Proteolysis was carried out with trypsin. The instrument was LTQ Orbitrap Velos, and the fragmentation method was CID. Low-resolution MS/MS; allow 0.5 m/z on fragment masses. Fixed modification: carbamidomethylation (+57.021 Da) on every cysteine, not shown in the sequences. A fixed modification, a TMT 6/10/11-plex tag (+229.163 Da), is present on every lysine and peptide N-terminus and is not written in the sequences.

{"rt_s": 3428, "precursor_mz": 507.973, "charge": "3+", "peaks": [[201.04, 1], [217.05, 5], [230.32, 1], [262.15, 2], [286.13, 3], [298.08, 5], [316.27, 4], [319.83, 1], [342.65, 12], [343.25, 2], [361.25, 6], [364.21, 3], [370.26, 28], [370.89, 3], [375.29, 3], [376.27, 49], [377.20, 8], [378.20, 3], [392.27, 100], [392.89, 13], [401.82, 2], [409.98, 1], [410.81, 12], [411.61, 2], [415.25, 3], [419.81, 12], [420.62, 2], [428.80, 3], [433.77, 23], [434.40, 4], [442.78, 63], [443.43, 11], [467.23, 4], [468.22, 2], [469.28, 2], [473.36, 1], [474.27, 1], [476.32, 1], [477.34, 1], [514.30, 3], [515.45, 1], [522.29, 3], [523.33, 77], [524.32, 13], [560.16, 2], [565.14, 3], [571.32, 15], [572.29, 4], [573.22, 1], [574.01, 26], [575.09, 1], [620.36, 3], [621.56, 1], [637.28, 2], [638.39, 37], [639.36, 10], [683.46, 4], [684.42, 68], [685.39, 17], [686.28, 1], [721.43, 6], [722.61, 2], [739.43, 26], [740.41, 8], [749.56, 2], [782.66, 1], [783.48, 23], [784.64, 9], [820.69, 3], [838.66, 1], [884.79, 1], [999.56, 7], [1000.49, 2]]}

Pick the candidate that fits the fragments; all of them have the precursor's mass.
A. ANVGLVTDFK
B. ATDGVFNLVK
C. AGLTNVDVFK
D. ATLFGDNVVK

Answer: A

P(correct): 99%
Explained peaks: 342.65: b5++, 370.26: y4++, 376.27: y1, 377.20: y1 isotope, 392.27: b6++, 410.81: y5-H2O++, 415.25: b2, 419.81: y5++, 433.77: b7-H2O++, 442.78: b7++, 514.30: b3, 515.45: b3 isotope, 523.33: y2, 524.32: y2 isotope, 571.32: b4, 572.29: b4 isotope, 574.01: b9++, 620.36: y3-H2O, 621.56: y3-H2O isotope, 638.39: y3, 639.36: y3 isotope, 684.42: b5, 685.39: b5 isotope, 721.43: y4-H2O, 722.61: y4-H2O isotope, 739.43: y4, 740.41: y4 isotope, 783.48: b6, 784.64: b6 isotope, 999.56: b8, 1000.49: b8 isotope